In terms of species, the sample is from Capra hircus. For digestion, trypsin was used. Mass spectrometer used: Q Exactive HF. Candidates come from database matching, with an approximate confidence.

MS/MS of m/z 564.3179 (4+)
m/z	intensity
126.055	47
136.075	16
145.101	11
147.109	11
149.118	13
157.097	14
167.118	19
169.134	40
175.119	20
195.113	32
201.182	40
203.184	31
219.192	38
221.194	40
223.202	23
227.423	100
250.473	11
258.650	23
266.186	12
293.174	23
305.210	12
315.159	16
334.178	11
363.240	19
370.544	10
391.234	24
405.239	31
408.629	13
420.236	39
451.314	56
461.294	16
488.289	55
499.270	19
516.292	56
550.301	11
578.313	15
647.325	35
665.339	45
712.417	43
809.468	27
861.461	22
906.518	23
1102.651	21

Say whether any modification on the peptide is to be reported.
Yes. To be listed: an iTRAQ 8-plex tag on the N-terminus.

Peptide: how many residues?
The peptide has 19 residues.

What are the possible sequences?
[+304.2054]-DASSPVPPPPVPPPVPPFR
Confidence: almost certain
Also possible: n/a

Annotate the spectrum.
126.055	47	none
136.075	16	none
145.101	11	none
147.109	11	none
149.118	13	none
157.097	14	none
167.118	19	none
169.134	40	none
175.119	20	y1
195.113	32	none
201.182	40	none
203.184	31	none
219.192	38	none
221.194	40	none
223.202	23	none
227.423	100	none
250.473	11	none
258.650	23	y4 2+
266.186	12	none
293.174	23	none
305.210	12	cleaved tag
315.159	16	none
334.178	11	none
363.240	19	none
370.544	10	none
391.234	24	internal-PVPP
405.239	31	y7 2+
408.629	13	none
420.236	39	b1
451.314	56	none
461.294	16	none
488.289	55	internal-PVPPP
499.270	19	y4-NH3
516.292	56	y4
550.301	11	none
578.313	15	b3
647.325	35	b4-H2O
665.339	45	b4
712.417	43	y6
809.468	27	y7
861.461	22	b6
906.518	23	y8
1102.651	21	y10

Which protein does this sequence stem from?
Sorbin and SH3 domain containing 2 (SORBS2, A0A452F3E0), residues 263 to 281 (other genes whose proteins hold it: 4).

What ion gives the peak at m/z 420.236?
Identity of m/z 420.236: b1 - the first residue (D), charge 1+.